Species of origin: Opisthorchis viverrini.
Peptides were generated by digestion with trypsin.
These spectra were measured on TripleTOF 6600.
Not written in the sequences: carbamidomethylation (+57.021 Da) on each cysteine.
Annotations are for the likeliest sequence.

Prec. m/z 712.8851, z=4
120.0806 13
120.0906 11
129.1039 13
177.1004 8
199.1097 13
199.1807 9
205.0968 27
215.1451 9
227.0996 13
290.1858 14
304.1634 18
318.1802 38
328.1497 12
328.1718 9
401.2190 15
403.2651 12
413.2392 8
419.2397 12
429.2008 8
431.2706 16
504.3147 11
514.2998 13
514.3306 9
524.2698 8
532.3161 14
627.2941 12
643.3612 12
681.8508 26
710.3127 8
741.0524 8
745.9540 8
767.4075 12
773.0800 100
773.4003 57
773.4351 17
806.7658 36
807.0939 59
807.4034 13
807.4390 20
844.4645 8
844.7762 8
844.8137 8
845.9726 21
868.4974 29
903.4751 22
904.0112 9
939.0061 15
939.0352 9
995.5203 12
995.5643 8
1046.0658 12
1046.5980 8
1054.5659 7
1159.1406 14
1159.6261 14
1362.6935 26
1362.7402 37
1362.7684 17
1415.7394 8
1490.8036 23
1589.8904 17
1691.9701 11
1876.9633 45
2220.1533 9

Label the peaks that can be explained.
304.1634 y2 | 868.4974 y7 | 1054.5659 y8 | 1362.6935 y11 | 681.8508 y11(2+) | 1490.8036 y12 | 1589.8904 y13 | 845.9726 y14(2+) | 903.4751 y15(2+) | 1876.9633 y16 | 939.0061 y16(2+) | 1046.0658 y18(2+) | 2220.1533 y19 | 773.0800 y20(3+) | 806.7658 y21(3+) | 844.4645 y22(3+) | 205.0968 b2 | 318.1802 b3 | 431.2706 b4 | 532.3161 b5 | 514.2998 b5-18 | 177.1004 a2 | 290.1858 a3 | 199.1097 int(TP) | 328.1497 int(TPE) | 429.2008 int(TPET) | 120.0806 immonium F | 807.0939 y21(3+) M+1

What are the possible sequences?
FGILTPETLADTVKPPNWPKPIEER (0.99)

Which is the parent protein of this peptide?
CDC50 family protein, LEM3 family (X801_02486, A0A1S8X4G5), residues 207 to 231 (not unique: other genes encoding it, 1).

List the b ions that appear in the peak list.
b2, b3, b4 and b5.

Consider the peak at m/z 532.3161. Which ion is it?
That peak, m/z 532.3161, is b5: the first 5 residues (FGILT), charge 1+.

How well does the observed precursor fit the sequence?
The error is -2.0 ppm, given a calculated m/z of 712.8865.